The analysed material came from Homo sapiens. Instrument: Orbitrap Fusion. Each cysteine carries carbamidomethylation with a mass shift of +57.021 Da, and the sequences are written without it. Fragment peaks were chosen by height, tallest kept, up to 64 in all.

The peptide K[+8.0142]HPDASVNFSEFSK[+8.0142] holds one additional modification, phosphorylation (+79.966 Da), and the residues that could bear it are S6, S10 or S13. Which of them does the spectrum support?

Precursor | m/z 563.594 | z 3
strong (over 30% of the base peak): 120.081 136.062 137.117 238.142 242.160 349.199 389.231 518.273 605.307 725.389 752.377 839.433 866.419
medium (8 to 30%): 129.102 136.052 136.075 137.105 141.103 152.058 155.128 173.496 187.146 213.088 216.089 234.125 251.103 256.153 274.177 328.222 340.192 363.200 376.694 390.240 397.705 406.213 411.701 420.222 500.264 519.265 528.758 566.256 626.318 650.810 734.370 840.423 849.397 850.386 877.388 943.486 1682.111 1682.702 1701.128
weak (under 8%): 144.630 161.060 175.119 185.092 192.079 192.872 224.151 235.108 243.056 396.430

It sits on S6: K[+8.0142]HPDAS[+79.9663]VNFSEFSK[+8.0142]. y5 at 605.307, y6 at 752.377 and y7 at 866.419 can be matched with the modification on S6, but not with it on S10. Ion evidence (y3 at 389.231, y5 at 605.307 and y6 at 752.377) fits S6, not S13.

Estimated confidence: 99%
Ions assigned: 155.13: y1 | 242.16: y2 | 389.23: y3 | 518.27: y4 | 605.31: y5 | 752.38: y6 | 376.69: y6(2+) | 866.42: y7 | 274.18: b2 | 137.12: y1-18 | 224.15: y2-18 | 500.26: y4-18 | 734.37: y6-18 | 849.40: y7-17 | 626.32: b6-98 | 725.39: b7-98 | 363.20: b7-98(2+) | 839.43: b8-98 | 420.22: b8-98(2+) | 185.09: int(PD-28) | 213.09: int(PD) | 235.11: int(FS) | 120.08: F immonium | 390.24: y3 M+1 | 840.42: b8-98 M+1